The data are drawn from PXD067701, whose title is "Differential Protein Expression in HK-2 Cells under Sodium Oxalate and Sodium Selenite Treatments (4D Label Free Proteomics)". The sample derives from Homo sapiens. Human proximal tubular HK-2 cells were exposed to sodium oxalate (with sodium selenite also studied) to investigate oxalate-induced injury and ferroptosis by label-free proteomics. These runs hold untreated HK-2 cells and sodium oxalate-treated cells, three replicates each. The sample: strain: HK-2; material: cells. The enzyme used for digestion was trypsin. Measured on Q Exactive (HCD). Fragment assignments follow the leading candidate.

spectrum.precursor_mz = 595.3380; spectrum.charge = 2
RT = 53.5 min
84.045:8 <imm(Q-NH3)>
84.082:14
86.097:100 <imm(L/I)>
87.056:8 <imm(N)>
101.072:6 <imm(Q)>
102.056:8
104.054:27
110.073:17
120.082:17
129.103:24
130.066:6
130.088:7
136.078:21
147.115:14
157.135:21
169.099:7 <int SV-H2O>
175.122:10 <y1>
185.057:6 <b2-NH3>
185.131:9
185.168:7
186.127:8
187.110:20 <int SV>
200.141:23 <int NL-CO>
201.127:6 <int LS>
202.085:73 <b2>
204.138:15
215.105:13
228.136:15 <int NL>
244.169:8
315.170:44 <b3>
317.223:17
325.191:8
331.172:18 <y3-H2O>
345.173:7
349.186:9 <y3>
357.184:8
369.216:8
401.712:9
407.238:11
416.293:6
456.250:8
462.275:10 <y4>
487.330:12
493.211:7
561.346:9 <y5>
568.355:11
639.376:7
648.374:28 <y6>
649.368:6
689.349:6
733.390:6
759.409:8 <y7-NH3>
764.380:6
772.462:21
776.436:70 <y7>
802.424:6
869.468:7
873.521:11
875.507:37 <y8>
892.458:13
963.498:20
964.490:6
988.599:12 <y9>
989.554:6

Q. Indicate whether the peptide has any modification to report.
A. Modifications to report: none.

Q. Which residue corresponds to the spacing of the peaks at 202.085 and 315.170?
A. gap=113.085; residue=leucine or isoleucine (L/I); residue mass=113.084

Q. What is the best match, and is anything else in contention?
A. SNLVQSVLSSR
Conf.: secure

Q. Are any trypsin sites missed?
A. The peptide contains none.

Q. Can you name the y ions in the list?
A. y1, y3, y4, y5, y6, y7, y8 and y9.